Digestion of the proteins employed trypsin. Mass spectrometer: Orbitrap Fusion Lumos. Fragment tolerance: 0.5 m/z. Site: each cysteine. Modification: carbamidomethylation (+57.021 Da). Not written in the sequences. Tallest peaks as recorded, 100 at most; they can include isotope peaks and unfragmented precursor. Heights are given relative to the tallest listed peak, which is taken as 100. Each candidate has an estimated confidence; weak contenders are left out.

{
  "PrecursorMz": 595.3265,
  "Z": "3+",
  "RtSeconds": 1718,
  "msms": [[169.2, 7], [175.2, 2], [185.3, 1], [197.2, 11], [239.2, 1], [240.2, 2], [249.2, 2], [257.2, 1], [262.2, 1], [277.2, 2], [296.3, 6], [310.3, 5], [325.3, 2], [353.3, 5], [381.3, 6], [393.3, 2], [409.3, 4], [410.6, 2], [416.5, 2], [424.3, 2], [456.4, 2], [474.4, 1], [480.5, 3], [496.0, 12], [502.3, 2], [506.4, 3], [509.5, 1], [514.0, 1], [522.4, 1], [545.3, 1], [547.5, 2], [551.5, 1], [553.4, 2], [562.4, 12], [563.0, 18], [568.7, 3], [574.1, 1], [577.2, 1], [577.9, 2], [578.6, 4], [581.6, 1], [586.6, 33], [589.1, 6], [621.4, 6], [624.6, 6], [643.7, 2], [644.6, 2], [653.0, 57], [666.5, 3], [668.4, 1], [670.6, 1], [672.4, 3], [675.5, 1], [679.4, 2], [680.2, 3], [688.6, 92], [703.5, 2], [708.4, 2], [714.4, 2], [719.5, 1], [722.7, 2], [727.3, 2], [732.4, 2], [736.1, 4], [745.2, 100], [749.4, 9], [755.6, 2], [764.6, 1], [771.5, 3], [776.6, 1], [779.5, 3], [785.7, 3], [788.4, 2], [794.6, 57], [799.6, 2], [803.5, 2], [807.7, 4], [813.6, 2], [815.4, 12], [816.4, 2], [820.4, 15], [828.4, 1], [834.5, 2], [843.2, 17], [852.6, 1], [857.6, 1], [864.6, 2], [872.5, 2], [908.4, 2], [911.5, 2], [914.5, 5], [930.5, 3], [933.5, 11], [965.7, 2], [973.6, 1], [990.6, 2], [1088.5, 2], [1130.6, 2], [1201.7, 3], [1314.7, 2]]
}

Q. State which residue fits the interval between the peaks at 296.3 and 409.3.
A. The gap amounts to 113.0; the matching residue is leucine or isoleucine (L/I) at residue mass 113.1.

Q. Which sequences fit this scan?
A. VPVIAGAADTTVSGVRDR
Est. probability: 0.99

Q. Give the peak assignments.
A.
  169.2 a2
  175.2 y1
  197.2 b2
  296.3 b3
  381.3 a4
  409.3 b4
  480.5 b5
  496.0 y9^2+
  553.4 y10^2+
  562.4 y17^3+
  589.1 y11^2+
  624.6 y12^2+
  653.0 y13^2+
  672.4 y6-NH3
  688.6 y14^2+
  745.2 y15^2+
  771.5 y7-NH3
  794.6 y16^2+ or b9
  843.2 y17^2+